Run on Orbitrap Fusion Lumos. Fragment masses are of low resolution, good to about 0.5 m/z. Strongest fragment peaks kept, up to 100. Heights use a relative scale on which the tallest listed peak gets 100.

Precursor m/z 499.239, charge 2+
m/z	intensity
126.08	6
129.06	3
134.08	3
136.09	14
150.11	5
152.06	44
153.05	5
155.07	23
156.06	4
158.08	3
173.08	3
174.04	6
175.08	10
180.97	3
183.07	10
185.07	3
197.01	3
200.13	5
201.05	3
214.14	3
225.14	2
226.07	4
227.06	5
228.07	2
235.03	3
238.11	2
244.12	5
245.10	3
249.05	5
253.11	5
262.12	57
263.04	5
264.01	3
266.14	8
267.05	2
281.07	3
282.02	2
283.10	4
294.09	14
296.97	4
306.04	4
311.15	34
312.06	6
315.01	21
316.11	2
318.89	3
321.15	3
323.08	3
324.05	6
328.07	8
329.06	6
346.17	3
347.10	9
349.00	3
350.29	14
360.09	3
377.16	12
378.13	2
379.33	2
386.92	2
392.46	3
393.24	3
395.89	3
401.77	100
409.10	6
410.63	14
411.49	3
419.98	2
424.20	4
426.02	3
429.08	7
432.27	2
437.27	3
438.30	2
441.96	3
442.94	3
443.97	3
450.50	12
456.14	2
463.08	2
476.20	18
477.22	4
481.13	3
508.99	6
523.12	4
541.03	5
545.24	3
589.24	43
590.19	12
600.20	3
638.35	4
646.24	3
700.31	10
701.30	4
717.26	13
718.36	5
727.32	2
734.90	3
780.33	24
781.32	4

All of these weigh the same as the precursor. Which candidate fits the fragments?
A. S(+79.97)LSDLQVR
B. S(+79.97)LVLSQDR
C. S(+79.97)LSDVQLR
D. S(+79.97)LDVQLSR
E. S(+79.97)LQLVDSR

Candidate E: S(+79.97)LQLVDSR.

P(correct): 99%
Fragment assignments: 262.12 is y2, 589.24 is y5, 311.15 is b3-H3PO4, 476.20 is y4, 350.29 is y6-H2O^2, 717.26 is y6, 590.19 is y5+i, 377.16 is y3, 450.50 is precursor-H3PO4^2, 183.07 is b2-H3PO4, 700.31 is y6-NH3, 175.08 is y1, 409.10 is b3, 244.12 is y2-H2O, 253.11 is a2, 477.22 is y4+i, 638.35 is b6-H3PO4, 424.20 is b4-H3PO4, 701.30 is y6-NH3+i, 158.08 is y1-NH3, 360.09 is y3-NH3, 281.07 is b2, 378.13 is y3+i